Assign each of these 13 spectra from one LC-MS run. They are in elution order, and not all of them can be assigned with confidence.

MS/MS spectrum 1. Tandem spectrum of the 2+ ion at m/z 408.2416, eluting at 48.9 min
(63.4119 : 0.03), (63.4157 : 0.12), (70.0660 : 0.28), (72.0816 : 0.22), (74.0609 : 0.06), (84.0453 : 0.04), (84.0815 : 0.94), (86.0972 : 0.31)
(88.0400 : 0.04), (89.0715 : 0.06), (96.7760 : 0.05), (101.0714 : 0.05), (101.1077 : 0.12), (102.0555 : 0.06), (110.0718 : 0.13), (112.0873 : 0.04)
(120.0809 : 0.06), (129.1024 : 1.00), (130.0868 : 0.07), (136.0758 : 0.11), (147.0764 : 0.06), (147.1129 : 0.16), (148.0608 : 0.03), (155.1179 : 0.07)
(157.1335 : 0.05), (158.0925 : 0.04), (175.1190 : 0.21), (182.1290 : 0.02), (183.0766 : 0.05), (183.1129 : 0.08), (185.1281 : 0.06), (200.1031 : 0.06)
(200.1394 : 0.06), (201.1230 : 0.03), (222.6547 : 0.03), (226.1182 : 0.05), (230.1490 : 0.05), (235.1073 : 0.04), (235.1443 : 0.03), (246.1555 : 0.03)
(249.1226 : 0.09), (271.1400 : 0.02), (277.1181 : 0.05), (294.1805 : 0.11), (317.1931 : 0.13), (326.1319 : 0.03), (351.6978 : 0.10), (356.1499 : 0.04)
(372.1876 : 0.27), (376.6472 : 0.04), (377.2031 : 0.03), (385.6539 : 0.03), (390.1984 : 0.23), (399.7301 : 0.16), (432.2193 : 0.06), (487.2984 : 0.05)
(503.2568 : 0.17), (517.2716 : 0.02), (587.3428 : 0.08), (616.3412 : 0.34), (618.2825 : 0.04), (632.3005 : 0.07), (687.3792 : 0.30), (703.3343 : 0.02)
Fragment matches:
  84.0815 immonium K-NH3
  86.0972 immonium L/I
  88.0400 immonium D
  101.1077 a1
  112.0873 immonium R-NH3
  158.0925 y1-NH3
  175.1190 y1
  182.1290 b2-H2O
  183.1129 b2-NH3
  200.1394 b2
  246.1555 y2
  317.1931 y3
  399.7301 precursor-NH3^2
  432.2193 y4
  503.2568 y5
  616.3412 y6
  687.3792 y7
Putative peptide: KAIADAAR - 0.80 or KALADAAR - 0.15
Observed mass: 814.469 Da

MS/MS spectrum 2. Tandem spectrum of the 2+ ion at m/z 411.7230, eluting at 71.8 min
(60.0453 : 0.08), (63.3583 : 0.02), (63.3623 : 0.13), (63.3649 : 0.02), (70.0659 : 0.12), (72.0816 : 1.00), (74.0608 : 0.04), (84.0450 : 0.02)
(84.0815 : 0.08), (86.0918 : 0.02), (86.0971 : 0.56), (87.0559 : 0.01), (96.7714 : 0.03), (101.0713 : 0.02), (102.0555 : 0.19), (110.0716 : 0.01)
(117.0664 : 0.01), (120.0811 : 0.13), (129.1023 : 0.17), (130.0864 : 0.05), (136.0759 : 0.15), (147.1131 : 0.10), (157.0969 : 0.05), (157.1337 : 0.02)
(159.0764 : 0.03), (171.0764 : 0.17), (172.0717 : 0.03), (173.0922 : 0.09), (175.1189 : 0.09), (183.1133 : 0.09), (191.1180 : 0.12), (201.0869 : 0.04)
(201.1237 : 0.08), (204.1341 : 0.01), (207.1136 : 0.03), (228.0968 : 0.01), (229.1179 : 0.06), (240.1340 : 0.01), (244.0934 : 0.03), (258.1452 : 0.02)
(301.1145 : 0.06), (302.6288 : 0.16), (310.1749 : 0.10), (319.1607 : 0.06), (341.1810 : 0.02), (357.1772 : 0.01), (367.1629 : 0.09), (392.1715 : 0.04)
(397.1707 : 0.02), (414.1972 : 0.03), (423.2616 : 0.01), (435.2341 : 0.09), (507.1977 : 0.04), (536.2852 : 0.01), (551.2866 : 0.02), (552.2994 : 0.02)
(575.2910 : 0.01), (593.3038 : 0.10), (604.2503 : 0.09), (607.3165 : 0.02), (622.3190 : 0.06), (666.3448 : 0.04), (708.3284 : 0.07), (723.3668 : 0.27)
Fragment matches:
  72.0816 immonium V
  84.0450 immonium E-H2O
  84.0815 immonium K-NH3
  86.0971 immonium L/I
  87.0559 immonium N
  102.0555 immonium E
  129.1023 a2
  130.0864 y1-NH3
  136.0759 immonium Y
  147.1131 y1
  157.0969 b2
  172.0717 int GN
  244.0934 int NE
  301.1145 int GNE
  310.1749 y2
  357.1772 int NEL
  414.1972 int GNEL
  423.2616 y3
  552.2994 y4
  666.3448 y5
  723.3668 y6
Putative peptide: VGNELYK - 0.95
Molecular formula: C37H59N9O12; Observed mass: 821.431 Da

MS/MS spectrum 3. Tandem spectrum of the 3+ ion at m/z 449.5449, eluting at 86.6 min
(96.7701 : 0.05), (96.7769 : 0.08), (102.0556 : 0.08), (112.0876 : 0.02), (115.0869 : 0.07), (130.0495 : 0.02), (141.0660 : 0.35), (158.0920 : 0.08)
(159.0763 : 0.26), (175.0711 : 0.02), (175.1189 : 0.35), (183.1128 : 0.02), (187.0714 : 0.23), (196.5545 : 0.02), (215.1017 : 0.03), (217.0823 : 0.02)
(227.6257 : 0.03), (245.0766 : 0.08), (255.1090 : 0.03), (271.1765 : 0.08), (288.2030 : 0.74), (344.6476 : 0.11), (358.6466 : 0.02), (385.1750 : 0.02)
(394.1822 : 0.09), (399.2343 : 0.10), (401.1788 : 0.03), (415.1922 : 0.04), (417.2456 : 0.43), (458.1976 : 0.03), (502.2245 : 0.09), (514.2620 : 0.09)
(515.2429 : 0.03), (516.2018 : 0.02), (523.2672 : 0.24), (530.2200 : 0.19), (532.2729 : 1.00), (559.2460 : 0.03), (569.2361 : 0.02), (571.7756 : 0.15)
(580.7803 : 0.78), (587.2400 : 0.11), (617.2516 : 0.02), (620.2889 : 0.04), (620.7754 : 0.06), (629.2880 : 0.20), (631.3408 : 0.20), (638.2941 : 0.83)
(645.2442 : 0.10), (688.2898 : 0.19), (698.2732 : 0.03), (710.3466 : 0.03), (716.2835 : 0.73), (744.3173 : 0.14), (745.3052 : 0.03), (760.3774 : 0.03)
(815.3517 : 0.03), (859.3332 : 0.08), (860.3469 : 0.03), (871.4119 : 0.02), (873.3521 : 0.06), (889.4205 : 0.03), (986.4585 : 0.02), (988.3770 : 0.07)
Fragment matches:
  102.0556 immonium E
  112.0876 immonium R-NH3
  158.0920 y1-NH3
  159.0763 a2
  175.1189 y1
  187.0714 b2
  215.1017 int VD
  217.0823 int DQ[Deamidated]-CO
  245.0766 int DQ[Deamidated]
  271.1765 y2-NH3
  288.2030 y2
  358.6466 b6^2
  399.2343 y3-H2O
  401.1788 int DRE
  415.1922 int REE
  417.2456 y3
  458.1976 b4
  514.2620 y4-H2O
  515.2429 y4-NH3
  516.2018 int DDRE
  523.2672 y8^2
  530.2200 b9^2
  532.2729 y4
  559.2460 a5
  569.2361 b5-H2O
  571.7756 y9-H2O^2
  580.7803 y9^2
  587.2400 b5
  629.2880 y10-H2O^2
  631.3408 y5
  638.2941 y10^2
  688.2898 a6
  698.2732 b6-H2O
  716.2835 b6
  760.3774 y6
  815.3517 b7
  871.4119 y7-H2O
  889.4205 y7
Putative peptide: ADDREEVDQ[Deamidated]LR - 0.99
Molecular formula: C53H87N17O24; Observed mass: 1345.613 Da

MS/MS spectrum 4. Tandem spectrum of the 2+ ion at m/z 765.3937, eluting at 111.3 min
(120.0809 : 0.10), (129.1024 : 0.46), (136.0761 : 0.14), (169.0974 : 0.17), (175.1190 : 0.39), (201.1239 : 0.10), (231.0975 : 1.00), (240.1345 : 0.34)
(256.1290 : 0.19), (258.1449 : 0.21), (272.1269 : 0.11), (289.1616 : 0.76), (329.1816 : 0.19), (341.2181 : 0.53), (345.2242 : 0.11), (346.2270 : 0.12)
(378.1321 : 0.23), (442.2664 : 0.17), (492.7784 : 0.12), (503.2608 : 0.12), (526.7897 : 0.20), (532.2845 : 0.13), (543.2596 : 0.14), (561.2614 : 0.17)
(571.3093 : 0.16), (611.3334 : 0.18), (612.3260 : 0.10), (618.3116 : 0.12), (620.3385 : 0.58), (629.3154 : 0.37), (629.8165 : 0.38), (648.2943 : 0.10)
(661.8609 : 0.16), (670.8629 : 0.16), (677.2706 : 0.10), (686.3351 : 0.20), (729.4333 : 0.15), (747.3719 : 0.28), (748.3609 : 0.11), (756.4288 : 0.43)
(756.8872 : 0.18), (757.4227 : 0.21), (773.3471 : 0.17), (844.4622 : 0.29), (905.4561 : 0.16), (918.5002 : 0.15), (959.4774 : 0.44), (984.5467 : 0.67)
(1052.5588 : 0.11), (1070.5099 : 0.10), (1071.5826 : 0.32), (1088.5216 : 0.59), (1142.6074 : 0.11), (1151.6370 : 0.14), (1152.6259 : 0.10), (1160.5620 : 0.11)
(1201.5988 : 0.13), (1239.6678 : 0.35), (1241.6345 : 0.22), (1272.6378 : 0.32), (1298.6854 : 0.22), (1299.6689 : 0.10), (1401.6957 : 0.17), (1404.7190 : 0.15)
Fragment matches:
  175.1190 y1
  240.1345 b2-H2O
  258.1449 b2
  289.1616 y2
  329.1816 b3
  442.2664 b4
  503.2608 y4
  571.3093 b5
  686.3351 b6
  729.4333 y6
  756.8872 precursor-NH3^2
  844.4622 y7
  959.4774 y8
  1070.5099 y9-H2O
  1088.5216 y9
  1201.5988 y10
  1241.6345 b11
  1272.6378 y11
  1401.6957 y12
Putative peptide: KEAIEN[Deamidated]DLIVDNR - 0.65 or KEALEN[Deamidated]DLIVDNR - 0.30
Observed mass: 1528.773 Da

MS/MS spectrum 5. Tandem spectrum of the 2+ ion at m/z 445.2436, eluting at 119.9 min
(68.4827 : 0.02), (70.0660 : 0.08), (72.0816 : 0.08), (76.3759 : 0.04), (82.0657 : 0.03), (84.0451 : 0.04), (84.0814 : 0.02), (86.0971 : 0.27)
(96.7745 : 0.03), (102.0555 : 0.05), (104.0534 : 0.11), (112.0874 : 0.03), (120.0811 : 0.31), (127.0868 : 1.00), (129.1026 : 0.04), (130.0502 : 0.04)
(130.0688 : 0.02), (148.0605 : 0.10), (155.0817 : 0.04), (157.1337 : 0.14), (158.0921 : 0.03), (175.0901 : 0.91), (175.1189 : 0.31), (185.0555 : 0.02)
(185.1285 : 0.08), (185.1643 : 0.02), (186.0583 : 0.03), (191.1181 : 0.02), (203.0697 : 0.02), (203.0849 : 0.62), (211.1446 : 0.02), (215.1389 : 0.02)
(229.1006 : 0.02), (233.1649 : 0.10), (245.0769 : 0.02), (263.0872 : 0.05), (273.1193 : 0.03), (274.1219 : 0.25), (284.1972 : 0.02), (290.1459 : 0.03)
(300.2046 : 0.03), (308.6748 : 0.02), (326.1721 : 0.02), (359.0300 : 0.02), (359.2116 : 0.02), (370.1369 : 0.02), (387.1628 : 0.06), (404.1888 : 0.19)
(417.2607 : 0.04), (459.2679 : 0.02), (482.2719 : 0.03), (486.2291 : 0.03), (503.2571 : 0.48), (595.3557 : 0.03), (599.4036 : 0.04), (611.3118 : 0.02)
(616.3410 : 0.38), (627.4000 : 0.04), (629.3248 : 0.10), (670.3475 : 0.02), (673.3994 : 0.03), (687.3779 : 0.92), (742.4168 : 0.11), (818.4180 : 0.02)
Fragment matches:
  70.0660 immonium P
  84.0451 immonium E-H2O
  86.0971 immonium L/I
  102.0555 immonium E
  112.0874 immonium R-NH3
  120.0811 immonium F
  130.0502 y1-H2O
  148.0605 y1
  233.1649 a2
  245.0769 y2-H2O
  263.0872 y2
  417.2607 b3
  599.4036 a5
  611.3118 y5-H2O
  627.4000 b5
  629.3248 y5
Putative peptide: FLRPLDE - 0.45 or other - 0.55
Observed mass: 888.473 Da

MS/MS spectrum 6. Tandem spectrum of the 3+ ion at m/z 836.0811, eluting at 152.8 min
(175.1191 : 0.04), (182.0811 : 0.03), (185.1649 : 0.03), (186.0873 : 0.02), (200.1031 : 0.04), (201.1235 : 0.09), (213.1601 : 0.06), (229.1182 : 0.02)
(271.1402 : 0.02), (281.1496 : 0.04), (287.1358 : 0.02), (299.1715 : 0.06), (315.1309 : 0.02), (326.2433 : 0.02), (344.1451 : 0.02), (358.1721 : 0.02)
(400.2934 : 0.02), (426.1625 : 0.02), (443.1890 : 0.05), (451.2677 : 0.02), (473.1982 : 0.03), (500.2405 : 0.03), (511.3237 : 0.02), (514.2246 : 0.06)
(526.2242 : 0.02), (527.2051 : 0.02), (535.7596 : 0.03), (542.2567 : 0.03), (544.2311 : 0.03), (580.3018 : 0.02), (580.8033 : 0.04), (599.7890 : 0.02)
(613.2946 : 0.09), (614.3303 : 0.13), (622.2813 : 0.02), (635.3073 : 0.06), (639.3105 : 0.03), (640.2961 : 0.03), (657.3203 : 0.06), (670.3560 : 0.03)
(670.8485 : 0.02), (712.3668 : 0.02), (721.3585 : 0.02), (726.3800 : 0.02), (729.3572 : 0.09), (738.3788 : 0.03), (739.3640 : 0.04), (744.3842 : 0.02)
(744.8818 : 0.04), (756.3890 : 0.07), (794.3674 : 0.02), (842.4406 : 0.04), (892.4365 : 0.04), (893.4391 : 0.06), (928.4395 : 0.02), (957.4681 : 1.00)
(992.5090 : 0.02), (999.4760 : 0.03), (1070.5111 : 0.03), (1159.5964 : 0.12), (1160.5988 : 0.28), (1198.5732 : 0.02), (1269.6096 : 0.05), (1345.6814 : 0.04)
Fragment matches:
  892.4365 y7
  893.4391 y7+i
  928.4395 b10
  999.4760 b11
  1070.5111 b12
Putative peptide: AGGTM[Oxidation]PAVLNAANEEAVAQFLEER isolated at M+2 - 0.75 or AGGTMP[Oxidation]AVLNAANEEAVAQFLEER isolated at M+2 - 0.05 or other - 0.20
Observed mass: 2505.221 Da (M+2 peak)

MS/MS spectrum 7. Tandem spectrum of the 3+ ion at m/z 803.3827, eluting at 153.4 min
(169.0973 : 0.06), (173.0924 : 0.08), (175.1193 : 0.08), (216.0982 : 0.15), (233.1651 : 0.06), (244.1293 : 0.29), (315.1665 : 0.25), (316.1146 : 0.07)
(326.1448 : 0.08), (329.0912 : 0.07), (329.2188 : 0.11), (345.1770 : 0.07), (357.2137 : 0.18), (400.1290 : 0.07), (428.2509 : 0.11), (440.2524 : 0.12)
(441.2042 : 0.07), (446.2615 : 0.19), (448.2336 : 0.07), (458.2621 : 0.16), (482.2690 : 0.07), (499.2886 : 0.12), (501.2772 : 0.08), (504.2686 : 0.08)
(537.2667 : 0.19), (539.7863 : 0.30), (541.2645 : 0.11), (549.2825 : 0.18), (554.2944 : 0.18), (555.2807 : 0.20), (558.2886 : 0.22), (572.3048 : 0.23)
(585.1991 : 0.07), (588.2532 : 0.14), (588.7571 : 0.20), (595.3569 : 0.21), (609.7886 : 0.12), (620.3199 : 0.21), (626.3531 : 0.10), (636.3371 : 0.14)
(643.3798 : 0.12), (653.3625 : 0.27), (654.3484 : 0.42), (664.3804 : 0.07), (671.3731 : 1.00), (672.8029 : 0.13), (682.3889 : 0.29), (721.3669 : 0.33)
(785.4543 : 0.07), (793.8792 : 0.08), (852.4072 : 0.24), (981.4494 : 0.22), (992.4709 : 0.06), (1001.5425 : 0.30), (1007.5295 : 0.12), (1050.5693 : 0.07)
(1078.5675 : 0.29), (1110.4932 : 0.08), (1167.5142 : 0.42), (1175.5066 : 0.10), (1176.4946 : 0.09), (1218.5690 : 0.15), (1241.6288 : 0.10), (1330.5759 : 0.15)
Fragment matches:
  175.1193 y1
  316.1146 int GEE
  326.1448 int PGGN
  448.2336 y3
  482.2690 b4
  504.2686 b10^2
  539.7863 b11^2
  549.2825 y4
  595.3569 b5
  620.3199 y5
  664.3804 b6-H2O
  682.3889 b6
  721.3669 y6
  852.4072 y7
  981.4494 y8
  1007.5295 b10
  1050.5693 a11
  1078.5675 b11
  1110.4932 y9
  1167.5142 y10
  1241.6288 b12
  1330.5759 y11
Putative peptide: RPD[Methyl]VISPGGNAYGEEMTATC[Carbamidomethyl]LR - 0.60 or R[Methyl]PDVISPGGNAYGEEMTATC[Carbamidomethyl]LR - 0.30
Observed mass: 2407.126 Da

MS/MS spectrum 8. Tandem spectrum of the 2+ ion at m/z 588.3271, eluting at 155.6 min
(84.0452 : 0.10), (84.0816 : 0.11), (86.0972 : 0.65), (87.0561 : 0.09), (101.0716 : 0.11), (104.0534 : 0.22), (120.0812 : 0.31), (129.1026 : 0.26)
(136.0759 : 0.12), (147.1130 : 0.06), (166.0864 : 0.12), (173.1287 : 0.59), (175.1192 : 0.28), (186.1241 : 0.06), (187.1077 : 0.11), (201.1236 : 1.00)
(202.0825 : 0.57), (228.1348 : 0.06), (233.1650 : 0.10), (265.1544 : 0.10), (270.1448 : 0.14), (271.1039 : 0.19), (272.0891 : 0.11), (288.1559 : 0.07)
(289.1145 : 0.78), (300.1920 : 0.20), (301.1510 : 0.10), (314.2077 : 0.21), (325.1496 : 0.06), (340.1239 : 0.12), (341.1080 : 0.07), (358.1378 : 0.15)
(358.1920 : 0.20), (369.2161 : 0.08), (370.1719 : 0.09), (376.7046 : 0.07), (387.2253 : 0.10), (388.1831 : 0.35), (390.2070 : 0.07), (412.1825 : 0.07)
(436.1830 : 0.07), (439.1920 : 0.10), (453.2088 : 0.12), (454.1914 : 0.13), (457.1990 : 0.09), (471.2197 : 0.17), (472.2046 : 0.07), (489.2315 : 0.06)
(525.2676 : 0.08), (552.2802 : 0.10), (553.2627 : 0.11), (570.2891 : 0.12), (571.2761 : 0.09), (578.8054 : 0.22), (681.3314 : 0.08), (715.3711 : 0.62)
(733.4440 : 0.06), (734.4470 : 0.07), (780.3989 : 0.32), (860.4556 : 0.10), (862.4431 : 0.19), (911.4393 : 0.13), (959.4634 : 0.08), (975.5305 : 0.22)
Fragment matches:
  84.0452 immonium Q-NH3
  86.0972 immonium L/I
  101.0716 immonium Q
  120.0812 immonium F
  173.1287 a2
  175.1192 y1
  201.1236 b2
  301.1510 y5-NH3^2
  314.2077 b3
  358.1920 y6^2
  390.2070 y3
  715.3711 y6
  862.4431 y7
  975.5305 y8
Putative peptide: TVLFPIDQSR - 0.98
Molecular formula: C53H86N14O16; Observed mass: 1174.640 Da

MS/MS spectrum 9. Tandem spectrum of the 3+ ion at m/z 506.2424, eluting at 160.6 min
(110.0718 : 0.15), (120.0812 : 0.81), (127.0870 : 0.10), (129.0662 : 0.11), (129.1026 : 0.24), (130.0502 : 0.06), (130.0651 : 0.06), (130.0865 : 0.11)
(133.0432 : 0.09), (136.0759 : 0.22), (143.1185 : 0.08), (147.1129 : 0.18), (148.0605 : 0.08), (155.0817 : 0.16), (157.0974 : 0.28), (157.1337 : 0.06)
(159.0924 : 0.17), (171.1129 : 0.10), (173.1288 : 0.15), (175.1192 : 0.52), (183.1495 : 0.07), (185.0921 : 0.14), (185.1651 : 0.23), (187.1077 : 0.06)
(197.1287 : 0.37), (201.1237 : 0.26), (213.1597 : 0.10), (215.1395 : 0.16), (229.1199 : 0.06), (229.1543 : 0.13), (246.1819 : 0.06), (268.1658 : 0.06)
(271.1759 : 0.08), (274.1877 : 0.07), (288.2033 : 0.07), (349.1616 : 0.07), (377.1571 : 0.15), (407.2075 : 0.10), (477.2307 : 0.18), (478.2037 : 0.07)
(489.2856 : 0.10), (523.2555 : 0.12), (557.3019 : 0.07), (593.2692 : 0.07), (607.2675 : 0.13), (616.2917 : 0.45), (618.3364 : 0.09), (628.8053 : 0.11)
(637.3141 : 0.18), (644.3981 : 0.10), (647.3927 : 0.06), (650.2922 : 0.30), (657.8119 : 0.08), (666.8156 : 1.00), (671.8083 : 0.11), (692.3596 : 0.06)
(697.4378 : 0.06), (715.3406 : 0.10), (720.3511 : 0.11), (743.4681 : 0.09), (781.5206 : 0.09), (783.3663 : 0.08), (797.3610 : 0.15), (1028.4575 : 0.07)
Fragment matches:
  120.0812 immonium F
  157.0974 a2
  175.1192 y1
  185.0921 b2
  407.2075 y3
  477.2307 y13^3
  593.2692 y5
  607.2675 b6
  616.2917 y11^2
  650.2922 y6
  657.8119 y12-H2O^2
  666.8156 y12^2
  692.3596 a7
  715.3406 y13^2
  720.3511 b7
  797.3610 y7
Putative peptide: SPTGEIIFGGETMR + a sodium ion in place of a proton (+21.982 Da) (site open) - 0.90
Observed mass: 1515.705 Da

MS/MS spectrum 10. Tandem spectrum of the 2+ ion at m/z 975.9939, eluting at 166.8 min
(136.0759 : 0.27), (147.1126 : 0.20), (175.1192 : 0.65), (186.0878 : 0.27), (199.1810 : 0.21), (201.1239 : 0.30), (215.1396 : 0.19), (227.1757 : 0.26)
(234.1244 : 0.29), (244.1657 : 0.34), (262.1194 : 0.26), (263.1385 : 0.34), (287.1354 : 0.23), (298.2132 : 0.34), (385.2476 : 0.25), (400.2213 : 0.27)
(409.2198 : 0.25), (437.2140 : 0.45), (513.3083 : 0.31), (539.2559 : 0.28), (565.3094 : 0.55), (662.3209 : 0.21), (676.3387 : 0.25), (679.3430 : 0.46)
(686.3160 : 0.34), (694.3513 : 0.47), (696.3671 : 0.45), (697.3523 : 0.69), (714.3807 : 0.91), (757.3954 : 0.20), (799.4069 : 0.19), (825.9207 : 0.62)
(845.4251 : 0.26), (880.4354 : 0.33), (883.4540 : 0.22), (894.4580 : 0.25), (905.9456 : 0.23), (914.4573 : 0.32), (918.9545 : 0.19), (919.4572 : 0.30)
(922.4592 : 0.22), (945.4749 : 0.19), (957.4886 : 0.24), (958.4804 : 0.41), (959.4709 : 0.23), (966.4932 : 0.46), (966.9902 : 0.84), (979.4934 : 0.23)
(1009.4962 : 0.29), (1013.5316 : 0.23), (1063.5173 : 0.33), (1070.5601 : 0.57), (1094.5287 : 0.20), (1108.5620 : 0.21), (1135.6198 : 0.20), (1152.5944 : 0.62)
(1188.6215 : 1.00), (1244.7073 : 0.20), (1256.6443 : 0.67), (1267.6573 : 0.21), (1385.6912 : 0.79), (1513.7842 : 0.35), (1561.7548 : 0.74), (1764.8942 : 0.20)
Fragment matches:
  136.0759 immonium Y
  175.1192 y1
  385.2476 int GTLI
  409.2198 a4
  437.2140 b4
  539.2559 y4
  565.3094 b5
  676.3387 b6-H2O
  686.3160 y5
  694.3513 b6
  757.3954 y12^2
  799.4069 y6
  825.9207 y13^2
  880.4354 b7
  918.9545 y15^2
  919.4572 y15^2+i
  966.4932 precursor-H2O^2
  966.9902 precursor-NH3^2
  1013.5316 y8
  1070.5601 y9
  1256.6443 y10
  1385.6912 y11
  1513.7842 y12
Putative peptide: IGEHKEWGTLIFNYSR isolated at M+1 - 0.90
Molecular formula: C90H132N24O25; Observed mass: 1949.973 Da (M+1 peak)

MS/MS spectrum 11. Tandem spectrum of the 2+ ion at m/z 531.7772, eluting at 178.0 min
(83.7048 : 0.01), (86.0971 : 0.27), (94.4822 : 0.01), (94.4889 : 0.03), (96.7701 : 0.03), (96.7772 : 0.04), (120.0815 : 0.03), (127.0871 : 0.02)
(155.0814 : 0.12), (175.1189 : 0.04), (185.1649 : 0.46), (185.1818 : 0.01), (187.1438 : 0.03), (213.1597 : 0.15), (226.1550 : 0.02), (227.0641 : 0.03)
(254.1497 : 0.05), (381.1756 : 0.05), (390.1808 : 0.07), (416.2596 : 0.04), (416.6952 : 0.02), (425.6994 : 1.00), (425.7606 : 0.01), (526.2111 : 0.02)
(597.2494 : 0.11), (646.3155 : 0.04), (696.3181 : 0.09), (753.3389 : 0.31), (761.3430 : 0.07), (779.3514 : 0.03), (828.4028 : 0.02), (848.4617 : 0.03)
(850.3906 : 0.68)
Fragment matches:
  86.0971 immonium L/I
  127.0871 int PG-CO
  155.0814 int PG
  185.1649 a2
  213.1597 b2
  227.0641 y2
  254.1497 int PGV
  526.2111 y5
  597.2494 y6
  696.3181 y7
  753.3389 y8
  850.3906 y9
Putative peptide: VLPGVAALDDA with a sodium ion in place of a proton (+21.982 Da); the site is not settled - 0.90
Observed mass: 1061.540 Da

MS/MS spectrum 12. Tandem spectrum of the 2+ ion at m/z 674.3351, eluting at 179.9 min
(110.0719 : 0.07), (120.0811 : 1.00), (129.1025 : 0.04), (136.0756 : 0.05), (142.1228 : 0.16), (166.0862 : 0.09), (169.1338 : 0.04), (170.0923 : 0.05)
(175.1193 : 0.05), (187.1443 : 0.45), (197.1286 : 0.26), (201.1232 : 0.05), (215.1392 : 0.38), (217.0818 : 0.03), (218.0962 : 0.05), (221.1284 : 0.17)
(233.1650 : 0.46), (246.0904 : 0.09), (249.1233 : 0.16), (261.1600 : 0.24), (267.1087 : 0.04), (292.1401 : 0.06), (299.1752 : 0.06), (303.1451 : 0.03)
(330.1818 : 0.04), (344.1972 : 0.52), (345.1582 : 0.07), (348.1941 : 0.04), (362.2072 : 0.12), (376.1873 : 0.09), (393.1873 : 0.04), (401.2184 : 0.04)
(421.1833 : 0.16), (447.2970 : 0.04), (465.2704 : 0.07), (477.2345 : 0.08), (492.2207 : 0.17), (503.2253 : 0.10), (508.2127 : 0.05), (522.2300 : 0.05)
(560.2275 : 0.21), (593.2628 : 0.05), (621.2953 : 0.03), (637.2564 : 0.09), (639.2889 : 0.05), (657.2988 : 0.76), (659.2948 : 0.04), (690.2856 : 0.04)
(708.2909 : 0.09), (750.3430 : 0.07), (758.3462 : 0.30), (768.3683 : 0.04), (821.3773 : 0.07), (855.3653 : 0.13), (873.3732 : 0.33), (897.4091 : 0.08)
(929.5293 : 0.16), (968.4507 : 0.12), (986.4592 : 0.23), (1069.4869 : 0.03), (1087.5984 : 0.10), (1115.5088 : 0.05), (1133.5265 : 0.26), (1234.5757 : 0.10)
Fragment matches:
  110.0719 immonium H
  120.0811 immonium F
  166.0862 y1
  187.1443 a2
  197.1286 b2-H2O
  215.1392 b2
  217.0818 int DT
  221.1284 int TF-CO
  233.1650 int FL-CO
  249.1233 int TF
  261.1600 int FL
  267.1087 int HE
  292.1401 int PGH
  344.1972 b3-H2O
  362.2072 b3
  376.1873 int FLD
  393.1873 int TPGH
  421.1833 int PGHE
  477.2345 int TFLD
  492.2207 int PGHEA
  503.2253 y4
  639.2889 y6-H2O
  657.2988 y6
  758.3462 y7
  855.3653 y8-H2O
  873.3732 y8
  968.4507 y9-H2O
  986.4592 y9
  1115.5088 y10-H2O
  1133.5265 y10
  1234.5757 y11
Putative peptide: ITFLDTPGHEAF - 0.75 or LTFLDTPGHEAF - 0.25
Observed mass: 1346.656 Da

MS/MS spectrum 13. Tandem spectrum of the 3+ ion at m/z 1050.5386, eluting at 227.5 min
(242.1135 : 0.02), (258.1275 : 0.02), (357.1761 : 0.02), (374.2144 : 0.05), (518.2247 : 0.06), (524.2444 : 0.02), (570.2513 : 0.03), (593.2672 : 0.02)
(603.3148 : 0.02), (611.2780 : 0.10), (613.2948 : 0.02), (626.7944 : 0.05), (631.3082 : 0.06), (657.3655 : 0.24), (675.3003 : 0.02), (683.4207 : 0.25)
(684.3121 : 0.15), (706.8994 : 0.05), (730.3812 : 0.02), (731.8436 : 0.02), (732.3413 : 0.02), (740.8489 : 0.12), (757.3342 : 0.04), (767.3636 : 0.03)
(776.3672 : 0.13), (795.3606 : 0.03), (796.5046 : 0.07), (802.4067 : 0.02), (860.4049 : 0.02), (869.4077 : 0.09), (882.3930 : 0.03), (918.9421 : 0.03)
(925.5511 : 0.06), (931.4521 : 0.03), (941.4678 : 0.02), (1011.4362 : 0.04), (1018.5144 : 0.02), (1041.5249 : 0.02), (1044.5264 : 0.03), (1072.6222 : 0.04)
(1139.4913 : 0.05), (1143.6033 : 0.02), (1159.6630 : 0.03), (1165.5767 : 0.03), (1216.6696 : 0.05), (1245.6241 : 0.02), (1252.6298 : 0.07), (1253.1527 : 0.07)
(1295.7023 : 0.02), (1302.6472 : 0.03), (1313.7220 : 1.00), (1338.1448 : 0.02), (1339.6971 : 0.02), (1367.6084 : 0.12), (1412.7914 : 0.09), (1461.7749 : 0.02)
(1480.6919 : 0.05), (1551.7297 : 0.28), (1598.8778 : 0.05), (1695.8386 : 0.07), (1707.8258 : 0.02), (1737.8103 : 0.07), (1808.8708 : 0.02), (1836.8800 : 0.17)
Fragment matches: no ion series assigned
Putative peptide: no peptide assigned
Observed mass: 3148.594 Da

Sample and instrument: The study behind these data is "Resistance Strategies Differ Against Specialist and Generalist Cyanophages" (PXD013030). The protein sample was treated with trypsin for digestion. Instrument = Q Exactive; fragmentation = HCD.